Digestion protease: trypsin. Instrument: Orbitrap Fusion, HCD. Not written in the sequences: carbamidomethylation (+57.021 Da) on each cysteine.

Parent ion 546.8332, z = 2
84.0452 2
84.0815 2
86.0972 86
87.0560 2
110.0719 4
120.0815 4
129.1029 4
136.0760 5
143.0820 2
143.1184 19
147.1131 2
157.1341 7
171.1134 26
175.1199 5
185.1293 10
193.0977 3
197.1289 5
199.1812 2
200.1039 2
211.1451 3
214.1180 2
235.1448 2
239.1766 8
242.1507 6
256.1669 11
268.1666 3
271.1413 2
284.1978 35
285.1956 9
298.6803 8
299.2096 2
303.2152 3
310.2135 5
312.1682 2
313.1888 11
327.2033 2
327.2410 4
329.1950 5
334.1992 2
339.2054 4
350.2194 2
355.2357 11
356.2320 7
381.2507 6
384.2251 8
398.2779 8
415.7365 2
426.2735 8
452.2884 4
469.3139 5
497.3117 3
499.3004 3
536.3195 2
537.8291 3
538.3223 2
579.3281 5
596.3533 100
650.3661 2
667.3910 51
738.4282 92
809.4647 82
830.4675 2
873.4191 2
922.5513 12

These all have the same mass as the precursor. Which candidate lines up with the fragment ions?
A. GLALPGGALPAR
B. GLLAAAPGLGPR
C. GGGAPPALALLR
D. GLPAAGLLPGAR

B (GLLAAAPGLGPR).

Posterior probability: 0.99
Ions assigned:
  86.10 imm(L/I)
  143.08 internal AA
  143.12 a2
  157.13 internal LA-CO
  171.11 b2
  175.12 y1
  185.13 internal LA
  214.12 internal AAA
  256.17 internal LAA
  268.17 internal PGL
  284.20 b3
  298.68 y6 2+
  312.17 y3-NH3
  327.20 internal LAAA
  327.24 a4
  329.20 y3
  334.20 y7 2+
  339.21 internal APGL
  355.24 b4
  398.28 a5
  426.27 b5
  469.31 a6
  497.31 b6
  499.30 y5
  537.83 precursor-H2O 2+
  538.32 precursor-NH3 2+
  579.33 y6-NH3
  596.35 y6
  650.37 y7-NH3
  667.39 y7
  738.43 y8
  809.46 y9
  922.55 y10